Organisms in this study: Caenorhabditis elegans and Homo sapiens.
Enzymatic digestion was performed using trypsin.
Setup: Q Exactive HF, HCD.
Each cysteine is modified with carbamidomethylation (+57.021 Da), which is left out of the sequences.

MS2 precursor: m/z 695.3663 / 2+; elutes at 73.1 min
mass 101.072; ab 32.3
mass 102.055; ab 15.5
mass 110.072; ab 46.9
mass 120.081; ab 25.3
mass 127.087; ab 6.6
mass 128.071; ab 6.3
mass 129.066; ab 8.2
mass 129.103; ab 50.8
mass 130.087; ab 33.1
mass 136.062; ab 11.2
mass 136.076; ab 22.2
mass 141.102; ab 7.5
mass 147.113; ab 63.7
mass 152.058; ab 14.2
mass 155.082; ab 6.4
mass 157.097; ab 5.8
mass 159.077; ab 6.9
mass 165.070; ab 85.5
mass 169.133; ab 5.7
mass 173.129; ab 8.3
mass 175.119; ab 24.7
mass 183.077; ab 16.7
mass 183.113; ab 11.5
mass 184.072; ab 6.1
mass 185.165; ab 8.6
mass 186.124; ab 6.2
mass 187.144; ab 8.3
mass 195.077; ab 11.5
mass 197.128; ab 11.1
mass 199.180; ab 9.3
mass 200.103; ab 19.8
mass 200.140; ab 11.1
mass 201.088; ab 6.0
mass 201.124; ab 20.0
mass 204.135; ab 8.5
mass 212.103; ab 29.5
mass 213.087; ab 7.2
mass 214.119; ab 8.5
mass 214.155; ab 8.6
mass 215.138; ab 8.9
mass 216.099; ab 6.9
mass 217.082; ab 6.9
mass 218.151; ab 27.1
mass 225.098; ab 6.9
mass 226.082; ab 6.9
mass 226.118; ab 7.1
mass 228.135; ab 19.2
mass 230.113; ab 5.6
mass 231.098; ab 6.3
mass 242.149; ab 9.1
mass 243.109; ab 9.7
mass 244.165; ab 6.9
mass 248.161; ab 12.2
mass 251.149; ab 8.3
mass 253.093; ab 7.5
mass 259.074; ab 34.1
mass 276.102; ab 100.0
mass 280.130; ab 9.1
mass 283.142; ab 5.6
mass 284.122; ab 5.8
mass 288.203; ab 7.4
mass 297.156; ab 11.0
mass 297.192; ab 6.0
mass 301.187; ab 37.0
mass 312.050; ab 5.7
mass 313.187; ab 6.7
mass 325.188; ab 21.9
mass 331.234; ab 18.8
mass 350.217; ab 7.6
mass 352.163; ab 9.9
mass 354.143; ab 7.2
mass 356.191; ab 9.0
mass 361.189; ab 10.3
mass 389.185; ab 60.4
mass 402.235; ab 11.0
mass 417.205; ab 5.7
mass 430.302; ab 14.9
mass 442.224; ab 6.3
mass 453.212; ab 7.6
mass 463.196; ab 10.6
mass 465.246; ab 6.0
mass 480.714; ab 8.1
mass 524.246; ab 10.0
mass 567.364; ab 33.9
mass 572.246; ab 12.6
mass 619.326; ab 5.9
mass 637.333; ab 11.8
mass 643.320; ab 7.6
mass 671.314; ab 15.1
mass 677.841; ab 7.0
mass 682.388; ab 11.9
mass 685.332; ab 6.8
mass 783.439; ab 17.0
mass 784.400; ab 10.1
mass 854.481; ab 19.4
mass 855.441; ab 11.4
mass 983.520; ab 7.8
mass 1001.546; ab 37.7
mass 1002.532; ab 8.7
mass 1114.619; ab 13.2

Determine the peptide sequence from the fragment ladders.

With m/z 695.3663 and charge 2+, the precursor has a neutral mass of 1388.718 Da.

y series read C-terminus first; origin at water plus a proton (19.018):
y1 147.113: +128.095 = K
y2 218.151: +71.038 = A
y3 331.234: +113.083 = L/I
y4 430.302: +99.068 = V
y5 567.364: +137.062 = H
y6 682.388: +115.024 = maybe D
y7 783.439: +101.051 = T
y8 854.481: +71.042 = A
y9 1001.546: +147.065 = F
y10 1114.619: +113.073 = L/I
Last y ion to whole peptide (MH+): 275.11 = possibly M(+15.99) + Q

From a start of one proton (1.007), the b ions read from the N-terminal end:
b2 276.102: +275.095 = possibly M(+15.99) + Q
b3 389.185: +113.083 = L/I

Partial sequence: [gap 275.095]LFAT[gap 115.024]HVLAK. I and L are not distinguished.

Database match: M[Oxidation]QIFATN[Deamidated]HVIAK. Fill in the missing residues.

Gap 275.095 -> M[Oxidation]Q (275.094)
Gap 115.024 -> N[Deamidated] (115.027)
The peptide's calculated mass is 1388.712 Da.

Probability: 99%
Labelled peaks: 147.113 = y1, 218.151 = y2, 331.234 = y3, 430.302 = y4, 567.364 = y5, 682.388 = y6, 783.439 = y7, 854.481 = y8, 1001.546 = y9, 1114.619 = y10, 276.102 = b2, 389.185 = b3, 480.714 = b8²⁺, 129.103 = y1-H2O, 130.087 = y1-NH3, 200.140 = y2-H2O, 201.124 = y2-NH3, 983.520 = y9-H2O, 212.103 = b2-CH4SO, 259.074 = b2-NH3, 325.188 = b3-CH4SO, 361.189 = a3, 350.217 = int(HVI), 352.163 = int(N[Deamidated]HV), 354.143 = int(TN[Deamidated]H), 453.212 = int(TN[Deamidated]HV), 465.246 = int(N[Deamidated]HVI), 101.072 = imm(Q), 110.072 = imm(H), 120.081 = imm(F)